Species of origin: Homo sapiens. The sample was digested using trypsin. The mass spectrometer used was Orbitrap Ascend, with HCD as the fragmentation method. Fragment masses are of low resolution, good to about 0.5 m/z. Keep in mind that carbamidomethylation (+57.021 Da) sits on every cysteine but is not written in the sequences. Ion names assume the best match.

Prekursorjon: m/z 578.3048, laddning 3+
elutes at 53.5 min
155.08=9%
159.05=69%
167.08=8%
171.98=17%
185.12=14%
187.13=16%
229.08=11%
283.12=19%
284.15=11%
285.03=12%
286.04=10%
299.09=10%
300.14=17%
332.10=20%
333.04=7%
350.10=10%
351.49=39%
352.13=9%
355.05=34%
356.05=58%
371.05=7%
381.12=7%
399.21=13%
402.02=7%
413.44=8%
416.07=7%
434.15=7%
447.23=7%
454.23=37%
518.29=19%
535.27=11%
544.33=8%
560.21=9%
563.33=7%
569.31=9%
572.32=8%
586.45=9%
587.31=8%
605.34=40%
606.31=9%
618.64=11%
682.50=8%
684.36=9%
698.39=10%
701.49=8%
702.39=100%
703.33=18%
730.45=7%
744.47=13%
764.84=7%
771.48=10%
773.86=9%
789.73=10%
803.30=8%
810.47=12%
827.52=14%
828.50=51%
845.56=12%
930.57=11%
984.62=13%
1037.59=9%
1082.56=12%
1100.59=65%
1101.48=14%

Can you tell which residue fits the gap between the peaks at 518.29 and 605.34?
Between the peaks lies a gap of 87.05, matching serine (S), for which the residue mass is 87.03.

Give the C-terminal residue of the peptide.
The residue is arginine (R).

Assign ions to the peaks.
159.05  a2
185.12  y1
187.13  b2
332.10  y2 or b3-H2O
350.10  b3
518.29  y4
572.32  precursor-H2O+++
605.34  y5
606.31  y5 13C
684.36  y6-H2O
701.49  b13++
702.39  y6
703.33  y6 13C
730.45  b6
764.84  y13-H2O++
773.86  y13++
803.30  y7
930.57  b8
1082.56  y10-H2O
1100.59  y10
1101.48  y10 13C

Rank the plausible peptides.
SVYFK[+8.0142]PSLTPSGEFR[+10.0083]
Est. probability: 0.99
Alternatives: nothing close

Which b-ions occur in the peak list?
b2, b3, b6, b8 and b13.